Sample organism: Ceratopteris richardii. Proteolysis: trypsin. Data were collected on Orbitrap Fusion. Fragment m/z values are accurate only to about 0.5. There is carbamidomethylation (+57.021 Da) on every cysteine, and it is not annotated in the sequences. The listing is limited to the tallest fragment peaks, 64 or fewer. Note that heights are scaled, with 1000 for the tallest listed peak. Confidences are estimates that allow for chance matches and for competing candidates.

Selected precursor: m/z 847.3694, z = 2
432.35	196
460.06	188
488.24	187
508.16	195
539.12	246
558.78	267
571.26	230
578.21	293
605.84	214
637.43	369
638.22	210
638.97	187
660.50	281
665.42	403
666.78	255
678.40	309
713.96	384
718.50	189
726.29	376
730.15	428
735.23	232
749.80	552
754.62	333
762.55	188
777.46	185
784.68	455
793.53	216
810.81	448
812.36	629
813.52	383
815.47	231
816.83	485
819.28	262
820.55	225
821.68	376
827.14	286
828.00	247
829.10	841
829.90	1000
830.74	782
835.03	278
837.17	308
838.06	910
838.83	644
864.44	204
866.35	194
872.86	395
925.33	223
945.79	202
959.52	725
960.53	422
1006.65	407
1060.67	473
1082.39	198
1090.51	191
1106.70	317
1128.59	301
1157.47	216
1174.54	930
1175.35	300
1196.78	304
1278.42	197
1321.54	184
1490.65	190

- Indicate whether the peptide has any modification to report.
  No reportable modification.

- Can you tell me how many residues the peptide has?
  Length: 16 residues.

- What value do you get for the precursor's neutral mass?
  1692.724 Da, which is the difference m/z − 1.00728 multiplied by 2.

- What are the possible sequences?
  ADDAFNTFFSETGSGK (high, 99%)

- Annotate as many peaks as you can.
  432.35 y5-NH3 | 578.21 y6 | 665.42 y7 | 718.50 b7-NH3 | 735.23 b7 | 754.62 y14 2+ | 812.36 y8 | 813.52 y8 isotope | 864.44 b8-H2O | 959.52 y9 | 960.53 y9 isotope | 1060.67 y10 | 1157.47 y11-NH3 | 1174.54 y11 | 1175.35 y11 isotope | 1321.54 y12 | 1490.65 b14

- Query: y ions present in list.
  y6, y7, y8, y9, y10, y11, y12 and y14.